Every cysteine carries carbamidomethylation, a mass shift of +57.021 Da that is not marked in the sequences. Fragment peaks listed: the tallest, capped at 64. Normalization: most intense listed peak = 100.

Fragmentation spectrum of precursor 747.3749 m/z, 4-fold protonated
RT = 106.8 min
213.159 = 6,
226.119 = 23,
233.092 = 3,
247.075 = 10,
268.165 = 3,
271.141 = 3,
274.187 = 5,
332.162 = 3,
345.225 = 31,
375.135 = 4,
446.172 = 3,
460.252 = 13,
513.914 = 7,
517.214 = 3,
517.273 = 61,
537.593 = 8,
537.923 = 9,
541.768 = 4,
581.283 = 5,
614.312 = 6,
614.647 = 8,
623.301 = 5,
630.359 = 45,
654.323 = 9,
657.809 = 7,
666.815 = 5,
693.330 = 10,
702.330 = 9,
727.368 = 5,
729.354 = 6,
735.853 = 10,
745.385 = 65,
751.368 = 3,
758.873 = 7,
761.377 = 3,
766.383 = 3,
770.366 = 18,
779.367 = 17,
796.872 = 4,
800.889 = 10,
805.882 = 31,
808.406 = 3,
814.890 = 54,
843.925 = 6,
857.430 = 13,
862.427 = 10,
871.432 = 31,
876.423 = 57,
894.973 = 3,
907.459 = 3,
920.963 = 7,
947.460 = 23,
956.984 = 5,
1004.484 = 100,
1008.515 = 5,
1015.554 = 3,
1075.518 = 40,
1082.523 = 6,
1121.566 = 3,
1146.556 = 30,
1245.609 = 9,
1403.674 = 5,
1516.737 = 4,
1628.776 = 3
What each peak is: [(274.187, "y2"), (345.225, "y3"), (460.252, "y4"), (517.273, "y5"), (630.359, "y6"), (745.385, "y7"), (876.423, "y8"), (947.460, "y9"), (1004.484, "y10"), (1075.518, "y11"), (1146.556, "y12"), (226.119, "b3"), (1121.566, "b12"), (654.323, "b14²⁺"), (735.853, "b15²⁺"), (779.367, "b16²⁺"), (1628.776, "b17"), (814.890, "b17²⁺"), (871.432, "b18²⁺"), (920.963, "b19²⁺"), (614.312, "y13-H2O²⁺"), (766.383, "b9-H2O"), (770.366, "b16-H2O²⁺"), (805.882, "b17-H2O²⁺"), (862.427, "b18-H2O²⁺"), (213.159, "int LV"), (247.075, "int MD"), (271.141, "int AAGA"), (332.162, "int PSF"), (375.135, "int GAMD")]
Assignment: GPAPSFVAGHSLGEYSALVAAGAMDLGDAVR, probability 0.99
Mods: none
Molecular formula: C131H204N36O42S
Precursor mass error: +1.7 ppm
Share of listed intensity explained: 79%
Bond coverage: 18 of 30
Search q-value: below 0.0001
Protein match: Malonyl CoA-acyl carrier protein transacylase (fabD, Q1D340)
Location: 81-111
Observed mass: 2985.470 Da

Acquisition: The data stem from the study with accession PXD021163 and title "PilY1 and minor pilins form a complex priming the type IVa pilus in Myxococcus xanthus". The sample derives from Myxococcus xanthus DK 1622. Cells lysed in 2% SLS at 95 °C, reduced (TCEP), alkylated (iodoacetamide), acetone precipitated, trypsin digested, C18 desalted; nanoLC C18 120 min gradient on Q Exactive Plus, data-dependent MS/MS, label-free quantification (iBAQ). Recorded for this sample: strain: DK1622 derivative. The peptides result from digestion with trypsin.